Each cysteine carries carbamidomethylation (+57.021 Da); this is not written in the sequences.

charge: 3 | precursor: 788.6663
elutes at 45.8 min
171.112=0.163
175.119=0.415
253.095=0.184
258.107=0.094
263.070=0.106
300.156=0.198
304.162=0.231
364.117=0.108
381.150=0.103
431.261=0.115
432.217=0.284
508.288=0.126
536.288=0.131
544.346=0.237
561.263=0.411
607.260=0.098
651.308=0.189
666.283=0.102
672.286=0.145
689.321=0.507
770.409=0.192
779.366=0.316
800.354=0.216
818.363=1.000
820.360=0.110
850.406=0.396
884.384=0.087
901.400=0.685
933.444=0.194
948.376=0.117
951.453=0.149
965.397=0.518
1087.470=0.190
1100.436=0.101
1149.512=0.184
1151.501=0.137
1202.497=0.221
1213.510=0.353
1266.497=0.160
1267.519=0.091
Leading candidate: LGEVHDGAATM[+15.9949]DWM[+15.9949]EQEQER
Estimated probability: 0.50
Other contenders: IGEVHDGAATM[+15.9949]DWM[+15.9949]EQEQER, 0.50
Observed mass: 2362.977 Da
Annotation for the leading candidate:
ion	m/z
b2	171.112
y1	175.119
int. HD	253.095
int. EQ	258.107
int. M[+15.9949]D	263.070
b3	300.156
y2	304.162
int. TM[+15.9949]D	364.117
int. HDGA	381.150
y3	432.217
a5	508.288
b5	536.288
y4	561.263
b12^2	607.260
b6	651.308
y5-NH3	672.286
y5	689.321
b8	779.366
y6-H2O	800.354
y6	818.363
b9	850.406
y7-CH4SO	901.400
b10-H2O	933.444
y7-NH3	948.376
b10	951.453
y7	965.397
b12-CH4SO	1149.512
b12	1213.510
y9	1266.497

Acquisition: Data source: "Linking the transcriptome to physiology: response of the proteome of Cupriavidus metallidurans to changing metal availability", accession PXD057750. The sample was taken from Cupriavidus metallidurans CH34. Sample details: medium: Tris-buffered mineral salt medium with sodium gluconate. Proteolysis was carried out with trypsin. Instrument and fragmentation method: Orbitrap Exploris 480, HCD.